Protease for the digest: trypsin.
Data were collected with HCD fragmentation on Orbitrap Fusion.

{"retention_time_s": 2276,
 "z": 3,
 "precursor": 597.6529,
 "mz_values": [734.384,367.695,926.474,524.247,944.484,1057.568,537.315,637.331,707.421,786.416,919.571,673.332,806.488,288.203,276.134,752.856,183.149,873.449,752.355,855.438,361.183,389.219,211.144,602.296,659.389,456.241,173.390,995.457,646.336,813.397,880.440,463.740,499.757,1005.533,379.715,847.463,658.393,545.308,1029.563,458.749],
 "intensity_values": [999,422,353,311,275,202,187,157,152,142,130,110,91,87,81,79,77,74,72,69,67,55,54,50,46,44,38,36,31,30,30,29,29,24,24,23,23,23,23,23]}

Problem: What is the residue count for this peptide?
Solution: A total of 16 residues.

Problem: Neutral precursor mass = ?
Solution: Take the m/z, subtract 1.00728, multiply what remains by 3, and you get 1789.937 Da.

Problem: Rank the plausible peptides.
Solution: STYLHAISALPLYGQ[+0.9840]R
Match confidence: 95%

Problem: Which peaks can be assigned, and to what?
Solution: 183.149 -> internal-LP-CO | 211.144 -> internal-LP | 361.183 -> y3 | 367.695 -> y6 2+ | 463.740 -> b9-H2O 2+ | 524.247 -> y4 | 602.296 -> b5 | 637.331 -> y5 | 673.332 -> b6 | 734.384 -> y6 | 786.416 -> b7 | 847.463 -> y7 | 855.438 -> b8-H2O | 873.449 -> b8 | 926.474 -> b9-H2O | 944.484 -> b9 | 1005.533 -> y9 | 1057.568 -> b10

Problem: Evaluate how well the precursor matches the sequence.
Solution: With a calculated m/z of 597.6527, the error comes to +0.3 ppm.

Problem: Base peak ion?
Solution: m/z 734.384 is y6: the last 6 residues (PLYGQR), charge 1+.

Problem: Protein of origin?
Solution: Long-chain-fatty-acid--CoA ligase (FEAC_23600, A0A0D8FRX7), residues 206 to 221.

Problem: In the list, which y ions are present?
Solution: y3, y4, y5, y6, y7 and y9.